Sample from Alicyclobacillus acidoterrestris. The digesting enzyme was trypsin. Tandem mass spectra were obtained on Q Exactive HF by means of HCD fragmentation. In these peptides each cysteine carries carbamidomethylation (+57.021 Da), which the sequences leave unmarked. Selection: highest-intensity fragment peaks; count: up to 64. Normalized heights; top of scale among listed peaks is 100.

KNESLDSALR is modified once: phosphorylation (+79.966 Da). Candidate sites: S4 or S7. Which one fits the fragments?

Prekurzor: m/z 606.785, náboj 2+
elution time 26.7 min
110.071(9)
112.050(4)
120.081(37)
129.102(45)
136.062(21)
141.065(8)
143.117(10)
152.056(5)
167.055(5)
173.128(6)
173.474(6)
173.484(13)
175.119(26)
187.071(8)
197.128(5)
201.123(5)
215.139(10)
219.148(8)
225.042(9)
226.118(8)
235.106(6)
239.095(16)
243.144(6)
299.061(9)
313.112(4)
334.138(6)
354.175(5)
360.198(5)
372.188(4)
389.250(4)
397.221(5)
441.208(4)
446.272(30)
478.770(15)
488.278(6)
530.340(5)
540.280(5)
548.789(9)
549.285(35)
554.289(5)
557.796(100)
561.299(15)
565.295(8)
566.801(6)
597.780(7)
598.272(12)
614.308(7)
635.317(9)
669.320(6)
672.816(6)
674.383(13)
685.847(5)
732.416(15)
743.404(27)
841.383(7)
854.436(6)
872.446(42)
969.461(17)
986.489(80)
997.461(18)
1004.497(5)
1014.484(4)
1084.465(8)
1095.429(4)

The modification is on S4: KNES(ph)LDSALR. y4 at 446.272, y5 at 561.299 and y6 at 674.383 will fit S4 but will not fit S7.

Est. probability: 0.99
Interpreted peaks:
y1	175.119
b2-17	226.118
b2	243.144
b3-18	354.175
b3	372.188
b4-98	441.208
y4	446.272
b5-98	554.289
p-98^2	557.796
y5	561.299
p-18^2	597.780
p-17^2	598.272
b6-98	669.320
y6	674.383
y7-98	743.404
y7	841.383
y8-98	872.446
y9-98	986.489
y9	1084.465